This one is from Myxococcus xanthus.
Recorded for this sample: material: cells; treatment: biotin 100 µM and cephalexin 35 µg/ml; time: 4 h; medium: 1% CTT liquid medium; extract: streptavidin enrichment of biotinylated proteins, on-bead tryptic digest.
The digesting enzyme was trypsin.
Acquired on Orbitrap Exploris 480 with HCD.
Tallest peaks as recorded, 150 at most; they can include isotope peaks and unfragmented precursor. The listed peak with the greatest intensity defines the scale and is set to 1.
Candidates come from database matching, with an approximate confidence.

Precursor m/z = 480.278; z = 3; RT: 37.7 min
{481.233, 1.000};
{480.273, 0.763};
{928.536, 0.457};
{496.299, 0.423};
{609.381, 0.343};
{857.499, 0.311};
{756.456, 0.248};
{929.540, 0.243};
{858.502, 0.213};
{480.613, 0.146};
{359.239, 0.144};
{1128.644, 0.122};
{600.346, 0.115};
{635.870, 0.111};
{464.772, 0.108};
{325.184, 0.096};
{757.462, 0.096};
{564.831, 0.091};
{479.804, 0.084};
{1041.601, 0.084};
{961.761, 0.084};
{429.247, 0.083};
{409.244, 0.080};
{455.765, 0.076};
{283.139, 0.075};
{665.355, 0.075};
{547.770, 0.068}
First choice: PAAASLATFIHLAR
Assignment confidence: near certain, 99%
Next best: -
PTMs: none
Elemental formula: C66H107N19O17
Monoisotopic mass: 1437.8092 Da
Matched intensity: 72%
Cleavages seen: 10 of 13
Taxon: Myxococcus xanthus
Observed mass: 1437.812 Da
Peptide ends: one end was not made by the enzyme
Fragment matches:
359.239 → y3
496.299 → y4
609.381 → y5
756.456 → y6
857.499 → y7
429.247 → y7++
928.536 → y8
464.772 → y8++
1041.601 → y9
1128.644 → y10
564.831 → y10++
600.346 → y11++
635.870 → y12++
455.765 → y8-H2O++
665.355 → b8-H2O
480.273 → parent+++
757.462 → y6 iso1
858.502 → y7 iso1
929.540 → y8 iso1